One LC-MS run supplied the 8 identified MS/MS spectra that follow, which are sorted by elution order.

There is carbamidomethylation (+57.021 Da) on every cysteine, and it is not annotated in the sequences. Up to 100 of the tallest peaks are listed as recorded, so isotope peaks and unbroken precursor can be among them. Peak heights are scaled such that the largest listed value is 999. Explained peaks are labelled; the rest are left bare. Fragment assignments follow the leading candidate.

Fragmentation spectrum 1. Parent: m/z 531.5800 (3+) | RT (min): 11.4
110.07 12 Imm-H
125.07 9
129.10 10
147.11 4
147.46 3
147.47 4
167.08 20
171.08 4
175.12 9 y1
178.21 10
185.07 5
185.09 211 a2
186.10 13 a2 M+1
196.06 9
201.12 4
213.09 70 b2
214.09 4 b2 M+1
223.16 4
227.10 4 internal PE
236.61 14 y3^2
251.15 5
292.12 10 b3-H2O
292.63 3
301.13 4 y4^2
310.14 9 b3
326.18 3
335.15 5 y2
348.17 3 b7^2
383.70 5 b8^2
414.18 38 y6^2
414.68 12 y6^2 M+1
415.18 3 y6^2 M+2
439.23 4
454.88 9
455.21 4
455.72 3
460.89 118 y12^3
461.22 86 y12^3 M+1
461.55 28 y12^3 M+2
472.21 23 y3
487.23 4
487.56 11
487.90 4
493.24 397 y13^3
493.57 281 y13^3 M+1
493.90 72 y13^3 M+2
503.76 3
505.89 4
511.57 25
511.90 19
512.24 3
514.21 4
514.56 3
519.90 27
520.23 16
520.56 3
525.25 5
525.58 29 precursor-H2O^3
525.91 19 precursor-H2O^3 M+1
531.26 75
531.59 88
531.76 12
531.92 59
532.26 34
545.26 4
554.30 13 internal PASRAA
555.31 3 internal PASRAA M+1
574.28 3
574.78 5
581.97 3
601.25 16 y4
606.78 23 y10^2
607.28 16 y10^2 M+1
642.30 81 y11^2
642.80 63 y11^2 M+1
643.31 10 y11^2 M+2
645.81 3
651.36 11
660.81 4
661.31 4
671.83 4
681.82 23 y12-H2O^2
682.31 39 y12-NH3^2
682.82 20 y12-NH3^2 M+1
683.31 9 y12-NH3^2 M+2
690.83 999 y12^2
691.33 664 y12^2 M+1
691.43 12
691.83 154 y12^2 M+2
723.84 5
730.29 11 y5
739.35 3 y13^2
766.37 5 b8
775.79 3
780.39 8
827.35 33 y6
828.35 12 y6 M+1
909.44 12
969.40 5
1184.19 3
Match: DPPASRAAPEEHCR - 0.99
Molecular formula: C64H101N23O23S; Precursor error: +1.3 ppm; Observed mass: 1591.718 Da

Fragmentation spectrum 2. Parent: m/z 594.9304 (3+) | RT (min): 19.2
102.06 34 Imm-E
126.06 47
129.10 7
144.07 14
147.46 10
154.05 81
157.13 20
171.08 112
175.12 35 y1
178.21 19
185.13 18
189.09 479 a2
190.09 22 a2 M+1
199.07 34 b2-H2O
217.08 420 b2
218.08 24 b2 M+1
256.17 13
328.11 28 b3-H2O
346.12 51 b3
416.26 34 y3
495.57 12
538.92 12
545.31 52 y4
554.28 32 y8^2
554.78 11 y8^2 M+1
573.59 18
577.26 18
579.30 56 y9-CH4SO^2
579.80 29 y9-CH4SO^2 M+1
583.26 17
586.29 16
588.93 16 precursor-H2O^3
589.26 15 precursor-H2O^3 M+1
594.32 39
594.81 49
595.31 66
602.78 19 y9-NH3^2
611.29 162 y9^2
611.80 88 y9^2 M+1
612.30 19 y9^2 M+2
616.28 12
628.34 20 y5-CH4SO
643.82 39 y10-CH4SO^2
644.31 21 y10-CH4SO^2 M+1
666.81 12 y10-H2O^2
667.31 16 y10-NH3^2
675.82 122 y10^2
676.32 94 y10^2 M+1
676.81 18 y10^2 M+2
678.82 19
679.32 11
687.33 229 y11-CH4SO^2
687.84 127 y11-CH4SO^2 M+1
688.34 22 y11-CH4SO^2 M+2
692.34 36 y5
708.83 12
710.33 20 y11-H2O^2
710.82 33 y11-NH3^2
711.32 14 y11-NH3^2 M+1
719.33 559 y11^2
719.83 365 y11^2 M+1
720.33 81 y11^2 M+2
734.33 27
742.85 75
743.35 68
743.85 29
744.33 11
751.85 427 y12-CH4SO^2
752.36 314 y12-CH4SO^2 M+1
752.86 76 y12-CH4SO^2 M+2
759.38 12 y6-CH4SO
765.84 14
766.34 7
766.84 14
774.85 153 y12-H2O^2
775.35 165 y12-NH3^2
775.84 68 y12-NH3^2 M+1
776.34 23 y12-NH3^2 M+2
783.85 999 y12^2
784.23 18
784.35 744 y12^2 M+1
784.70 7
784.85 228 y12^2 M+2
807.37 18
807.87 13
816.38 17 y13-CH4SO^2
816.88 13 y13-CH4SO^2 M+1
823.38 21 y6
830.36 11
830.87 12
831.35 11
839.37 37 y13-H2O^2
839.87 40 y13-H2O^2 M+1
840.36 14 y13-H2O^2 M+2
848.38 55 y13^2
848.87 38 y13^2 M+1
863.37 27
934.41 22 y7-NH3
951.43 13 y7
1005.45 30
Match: SEESENRQMM(ox)EQLR - 0.95
Molecular formula: C68H115N23O29S2; Precursor error: +1.2 ppm; Observed mass: 1781.769 Da

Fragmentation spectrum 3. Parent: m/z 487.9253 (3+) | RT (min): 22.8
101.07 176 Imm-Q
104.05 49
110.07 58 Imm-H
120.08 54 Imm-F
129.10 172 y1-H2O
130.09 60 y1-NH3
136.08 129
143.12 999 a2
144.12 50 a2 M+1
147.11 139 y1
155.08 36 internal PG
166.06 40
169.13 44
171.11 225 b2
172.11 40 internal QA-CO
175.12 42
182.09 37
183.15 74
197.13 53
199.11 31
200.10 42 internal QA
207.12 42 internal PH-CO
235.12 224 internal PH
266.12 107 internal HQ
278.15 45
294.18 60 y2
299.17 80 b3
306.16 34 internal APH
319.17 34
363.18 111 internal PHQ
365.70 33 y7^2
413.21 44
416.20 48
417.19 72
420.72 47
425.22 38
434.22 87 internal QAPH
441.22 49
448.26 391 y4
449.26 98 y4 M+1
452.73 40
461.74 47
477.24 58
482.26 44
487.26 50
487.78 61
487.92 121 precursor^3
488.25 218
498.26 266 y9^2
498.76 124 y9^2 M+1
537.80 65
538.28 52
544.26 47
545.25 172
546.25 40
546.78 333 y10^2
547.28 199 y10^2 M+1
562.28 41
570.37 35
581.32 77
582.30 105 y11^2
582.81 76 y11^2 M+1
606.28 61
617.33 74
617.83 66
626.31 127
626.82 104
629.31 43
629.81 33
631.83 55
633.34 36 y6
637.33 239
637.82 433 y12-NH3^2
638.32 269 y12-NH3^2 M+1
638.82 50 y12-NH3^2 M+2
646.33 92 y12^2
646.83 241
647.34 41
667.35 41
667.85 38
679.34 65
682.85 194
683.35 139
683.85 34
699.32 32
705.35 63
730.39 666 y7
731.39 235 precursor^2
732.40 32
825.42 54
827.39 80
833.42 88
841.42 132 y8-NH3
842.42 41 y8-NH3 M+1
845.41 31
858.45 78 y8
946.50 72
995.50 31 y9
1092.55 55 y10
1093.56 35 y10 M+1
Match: GLQAPHQPGQPGFK - 0.99
Molecular formula: C66H100N20O18; Precursor error: +1.1 ppm; Observed mass: 1460.754 Da

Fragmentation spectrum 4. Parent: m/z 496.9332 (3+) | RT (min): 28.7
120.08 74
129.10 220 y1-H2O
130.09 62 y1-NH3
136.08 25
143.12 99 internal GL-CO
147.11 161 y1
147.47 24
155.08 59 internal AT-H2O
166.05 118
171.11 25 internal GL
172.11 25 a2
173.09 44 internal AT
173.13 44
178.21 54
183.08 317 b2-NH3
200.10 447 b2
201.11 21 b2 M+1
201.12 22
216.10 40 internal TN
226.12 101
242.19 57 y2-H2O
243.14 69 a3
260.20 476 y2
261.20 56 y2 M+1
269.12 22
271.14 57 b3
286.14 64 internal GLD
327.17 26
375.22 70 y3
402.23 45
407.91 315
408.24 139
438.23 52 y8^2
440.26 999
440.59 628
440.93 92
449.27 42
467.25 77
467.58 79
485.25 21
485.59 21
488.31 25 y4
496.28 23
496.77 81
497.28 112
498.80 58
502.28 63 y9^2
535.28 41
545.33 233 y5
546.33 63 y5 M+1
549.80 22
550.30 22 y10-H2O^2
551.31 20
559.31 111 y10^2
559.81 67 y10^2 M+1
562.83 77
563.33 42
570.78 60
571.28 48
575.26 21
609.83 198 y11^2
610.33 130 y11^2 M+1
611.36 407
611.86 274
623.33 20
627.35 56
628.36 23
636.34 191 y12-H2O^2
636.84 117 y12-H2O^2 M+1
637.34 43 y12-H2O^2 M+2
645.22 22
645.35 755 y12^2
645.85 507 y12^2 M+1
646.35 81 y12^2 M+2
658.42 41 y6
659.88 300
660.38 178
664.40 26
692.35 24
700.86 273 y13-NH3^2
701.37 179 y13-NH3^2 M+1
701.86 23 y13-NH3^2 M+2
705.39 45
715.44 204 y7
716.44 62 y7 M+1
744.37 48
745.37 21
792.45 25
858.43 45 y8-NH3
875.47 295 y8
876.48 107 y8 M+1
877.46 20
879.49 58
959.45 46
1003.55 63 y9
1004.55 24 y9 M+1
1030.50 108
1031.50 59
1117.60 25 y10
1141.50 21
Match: AQATNKCGLGLDLK - 0.99
Molecular formula: C62H109N19O21S; Precursor error: +0.8 ppm; Observed mass: 1487.778 Da

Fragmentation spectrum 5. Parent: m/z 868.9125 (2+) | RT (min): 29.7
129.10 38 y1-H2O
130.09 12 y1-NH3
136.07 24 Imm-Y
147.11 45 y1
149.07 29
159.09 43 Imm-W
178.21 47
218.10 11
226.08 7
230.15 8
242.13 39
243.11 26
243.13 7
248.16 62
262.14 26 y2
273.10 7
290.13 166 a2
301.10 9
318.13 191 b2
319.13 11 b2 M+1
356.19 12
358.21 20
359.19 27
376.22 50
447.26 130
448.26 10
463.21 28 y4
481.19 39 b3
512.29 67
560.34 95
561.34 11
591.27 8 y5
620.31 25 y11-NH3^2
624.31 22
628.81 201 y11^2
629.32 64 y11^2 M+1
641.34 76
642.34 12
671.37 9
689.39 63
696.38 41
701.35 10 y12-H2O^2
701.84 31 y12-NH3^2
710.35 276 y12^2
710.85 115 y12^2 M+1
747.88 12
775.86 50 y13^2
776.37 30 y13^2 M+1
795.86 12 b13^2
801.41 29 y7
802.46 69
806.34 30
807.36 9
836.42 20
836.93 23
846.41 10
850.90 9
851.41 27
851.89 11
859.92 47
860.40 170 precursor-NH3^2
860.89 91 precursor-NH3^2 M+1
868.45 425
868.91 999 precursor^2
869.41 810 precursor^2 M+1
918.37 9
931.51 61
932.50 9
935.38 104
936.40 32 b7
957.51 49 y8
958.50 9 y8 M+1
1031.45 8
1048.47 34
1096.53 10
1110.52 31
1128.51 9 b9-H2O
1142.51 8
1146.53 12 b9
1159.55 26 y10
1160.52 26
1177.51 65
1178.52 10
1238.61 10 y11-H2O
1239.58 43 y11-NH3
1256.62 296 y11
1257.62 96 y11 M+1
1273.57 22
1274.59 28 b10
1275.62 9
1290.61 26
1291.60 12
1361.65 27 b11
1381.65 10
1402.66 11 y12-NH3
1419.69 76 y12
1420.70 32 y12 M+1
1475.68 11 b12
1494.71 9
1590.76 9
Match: WMYPSDRPLQSNDK - 0.90
Molecular formula: C76H113N21O24S; Precursor error: +6.7 ppm; Observed mass: 1735.810 Da

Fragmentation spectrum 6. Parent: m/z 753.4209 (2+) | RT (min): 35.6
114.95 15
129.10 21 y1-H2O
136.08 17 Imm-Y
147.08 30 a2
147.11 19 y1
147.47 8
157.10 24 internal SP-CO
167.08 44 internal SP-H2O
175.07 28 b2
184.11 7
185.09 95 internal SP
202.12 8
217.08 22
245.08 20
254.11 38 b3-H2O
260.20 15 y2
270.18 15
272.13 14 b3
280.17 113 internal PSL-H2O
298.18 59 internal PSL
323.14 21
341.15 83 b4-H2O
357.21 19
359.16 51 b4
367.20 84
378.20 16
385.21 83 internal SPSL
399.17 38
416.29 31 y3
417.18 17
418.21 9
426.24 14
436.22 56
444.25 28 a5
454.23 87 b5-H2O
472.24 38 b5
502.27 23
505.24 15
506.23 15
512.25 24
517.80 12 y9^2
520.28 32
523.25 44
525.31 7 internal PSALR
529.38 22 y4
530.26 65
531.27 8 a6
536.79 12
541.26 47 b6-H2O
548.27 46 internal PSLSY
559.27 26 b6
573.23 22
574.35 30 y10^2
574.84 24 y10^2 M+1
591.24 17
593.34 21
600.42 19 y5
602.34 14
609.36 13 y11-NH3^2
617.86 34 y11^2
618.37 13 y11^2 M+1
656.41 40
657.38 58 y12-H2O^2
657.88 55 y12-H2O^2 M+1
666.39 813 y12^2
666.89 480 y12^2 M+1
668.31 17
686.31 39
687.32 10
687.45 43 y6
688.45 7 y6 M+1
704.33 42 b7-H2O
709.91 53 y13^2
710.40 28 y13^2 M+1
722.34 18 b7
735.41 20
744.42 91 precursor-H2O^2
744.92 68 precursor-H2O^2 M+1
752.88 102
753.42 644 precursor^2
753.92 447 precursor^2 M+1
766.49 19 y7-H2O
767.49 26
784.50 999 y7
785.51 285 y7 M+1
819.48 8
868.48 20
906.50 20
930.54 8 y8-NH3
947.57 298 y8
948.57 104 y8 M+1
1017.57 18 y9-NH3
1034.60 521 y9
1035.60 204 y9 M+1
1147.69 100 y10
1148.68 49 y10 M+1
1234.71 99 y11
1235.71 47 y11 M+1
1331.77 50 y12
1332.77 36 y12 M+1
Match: SSPSLSYPSALRLK - 0.99
Molecular formula: C67H112N18O21; Precursor error: +1.5 ppm; Observed mass: 1504.827 Da

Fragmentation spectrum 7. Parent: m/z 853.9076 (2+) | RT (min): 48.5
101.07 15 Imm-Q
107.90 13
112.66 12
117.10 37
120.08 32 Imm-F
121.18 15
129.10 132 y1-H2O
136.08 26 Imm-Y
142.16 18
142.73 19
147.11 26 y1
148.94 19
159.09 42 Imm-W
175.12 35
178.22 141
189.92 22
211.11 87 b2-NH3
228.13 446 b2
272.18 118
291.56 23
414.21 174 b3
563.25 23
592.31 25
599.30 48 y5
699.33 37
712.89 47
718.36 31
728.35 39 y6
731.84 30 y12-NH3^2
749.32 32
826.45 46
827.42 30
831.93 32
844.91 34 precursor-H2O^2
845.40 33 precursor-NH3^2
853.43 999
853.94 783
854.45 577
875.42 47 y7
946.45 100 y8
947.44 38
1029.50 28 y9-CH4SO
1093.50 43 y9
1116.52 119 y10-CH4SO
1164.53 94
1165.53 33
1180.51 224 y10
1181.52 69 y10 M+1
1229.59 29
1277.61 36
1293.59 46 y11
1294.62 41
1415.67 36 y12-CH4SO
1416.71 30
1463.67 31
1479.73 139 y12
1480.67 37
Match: VQWISM(ox)AFESTTYK - 0.99
Molecular formula: C78H115N17O24S; Precursor error: -0.9 ppm; Observed mass: 1705.801 Da

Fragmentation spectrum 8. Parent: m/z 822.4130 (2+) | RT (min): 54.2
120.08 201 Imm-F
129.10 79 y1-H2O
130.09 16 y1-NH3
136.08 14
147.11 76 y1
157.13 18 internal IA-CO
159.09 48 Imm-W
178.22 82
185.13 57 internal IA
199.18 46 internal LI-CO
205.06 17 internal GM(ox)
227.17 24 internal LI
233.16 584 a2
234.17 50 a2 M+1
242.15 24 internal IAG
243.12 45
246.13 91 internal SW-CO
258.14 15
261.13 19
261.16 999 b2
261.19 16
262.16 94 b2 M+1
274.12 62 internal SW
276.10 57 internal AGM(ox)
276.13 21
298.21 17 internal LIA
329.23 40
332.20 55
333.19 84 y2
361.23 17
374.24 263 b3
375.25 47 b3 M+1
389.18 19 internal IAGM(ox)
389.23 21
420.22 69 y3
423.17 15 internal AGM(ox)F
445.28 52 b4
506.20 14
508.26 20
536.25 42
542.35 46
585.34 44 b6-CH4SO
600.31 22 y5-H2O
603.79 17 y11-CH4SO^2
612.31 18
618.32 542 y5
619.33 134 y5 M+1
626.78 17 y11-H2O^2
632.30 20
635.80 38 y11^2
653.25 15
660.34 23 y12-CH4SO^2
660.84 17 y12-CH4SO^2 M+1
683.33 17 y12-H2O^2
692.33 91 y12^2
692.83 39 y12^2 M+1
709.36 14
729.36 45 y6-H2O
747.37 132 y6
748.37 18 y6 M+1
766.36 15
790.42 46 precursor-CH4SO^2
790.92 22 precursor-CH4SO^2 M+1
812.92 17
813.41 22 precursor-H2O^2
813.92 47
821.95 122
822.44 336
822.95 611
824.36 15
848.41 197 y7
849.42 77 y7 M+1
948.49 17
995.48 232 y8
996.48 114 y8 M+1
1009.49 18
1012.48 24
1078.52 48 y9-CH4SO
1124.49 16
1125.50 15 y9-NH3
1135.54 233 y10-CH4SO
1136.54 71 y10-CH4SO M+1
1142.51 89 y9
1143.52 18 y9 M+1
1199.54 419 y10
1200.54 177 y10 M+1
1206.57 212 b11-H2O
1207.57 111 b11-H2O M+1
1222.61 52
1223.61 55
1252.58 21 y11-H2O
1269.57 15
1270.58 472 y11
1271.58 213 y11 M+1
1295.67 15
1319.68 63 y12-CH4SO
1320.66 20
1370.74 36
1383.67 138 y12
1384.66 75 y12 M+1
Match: FLIAGM(ox)FTEPTSWK - 0.99
Molecular formula: C78H114N16O21S; Precursor error: +3.0 ppm; Observed mass: 1642.811 Da

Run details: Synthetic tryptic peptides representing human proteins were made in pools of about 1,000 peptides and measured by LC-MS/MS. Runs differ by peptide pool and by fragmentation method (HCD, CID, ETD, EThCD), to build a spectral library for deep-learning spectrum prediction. Experimental condition: run type: standard; material: synthetic tryptic peptide pool. Instrument: Orbitrap Fusion ETD; fragmentation: HCD. The peptides are synthetic standards.